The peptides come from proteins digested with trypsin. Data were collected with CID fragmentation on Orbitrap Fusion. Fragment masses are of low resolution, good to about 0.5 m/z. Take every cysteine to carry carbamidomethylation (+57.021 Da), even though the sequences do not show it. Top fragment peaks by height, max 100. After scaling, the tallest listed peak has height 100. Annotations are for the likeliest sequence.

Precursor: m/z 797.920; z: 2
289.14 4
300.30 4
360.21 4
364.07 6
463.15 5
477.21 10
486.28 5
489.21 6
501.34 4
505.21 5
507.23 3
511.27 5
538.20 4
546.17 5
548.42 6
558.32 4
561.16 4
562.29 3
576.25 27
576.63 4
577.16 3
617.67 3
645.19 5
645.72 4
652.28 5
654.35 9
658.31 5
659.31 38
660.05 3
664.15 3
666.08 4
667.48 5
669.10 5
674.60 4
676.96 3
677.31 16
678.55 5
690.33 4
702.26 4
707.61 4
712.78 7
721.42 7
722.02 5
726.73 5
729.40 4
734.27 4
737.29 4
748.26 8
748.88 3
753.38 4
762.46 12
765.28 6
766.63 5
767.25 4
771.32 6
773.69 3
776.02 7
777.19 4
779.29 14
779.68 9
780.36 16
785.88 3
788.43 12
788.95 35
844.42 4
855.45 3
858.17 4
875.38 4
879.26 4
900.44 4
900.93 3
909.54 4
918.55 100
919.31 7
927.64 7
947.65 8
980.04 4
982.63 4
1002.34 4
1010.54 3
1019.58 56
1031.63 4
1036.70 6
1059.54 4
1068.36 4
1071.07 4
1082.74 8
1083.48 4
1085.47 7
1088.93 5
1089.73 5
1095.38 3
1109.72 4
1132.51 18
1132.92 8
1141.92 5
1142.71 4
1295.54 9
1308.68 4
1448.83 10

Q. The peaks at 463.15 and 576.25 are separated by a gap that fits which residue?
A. Delta = 113.10; match: leucine or isoleucine (L/I) (residue mass 113.08).

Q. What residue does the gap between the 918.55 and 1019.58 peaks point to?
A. The gap amounts to 101.03; the matching residue is threonine (T) at residue mass 101.05.

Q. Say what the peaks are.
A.
- 674.60: y_6
- 918.55: y_8
- 1019.58: y_9
- 1132.51: y_10
- 1295.54: y_11
- 300.30: b_3
- 463.15: b_4
- 576.25: b_5
- 677.31: b_6
- 1448.83: b_13
- 900.44: y_8-H2O
- 558.32: b_5-H2O
- 659.31: b_6-H2O
- 788.95: precursor-H2O++

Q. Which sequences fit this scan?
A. VAEYLTPM[+15.9949]LTEALK
Confidence in the match: confident

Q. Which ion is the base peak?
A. m/z 918.55 represents y_8, namely the last 8 residues (PMLTEALK), charge 1+.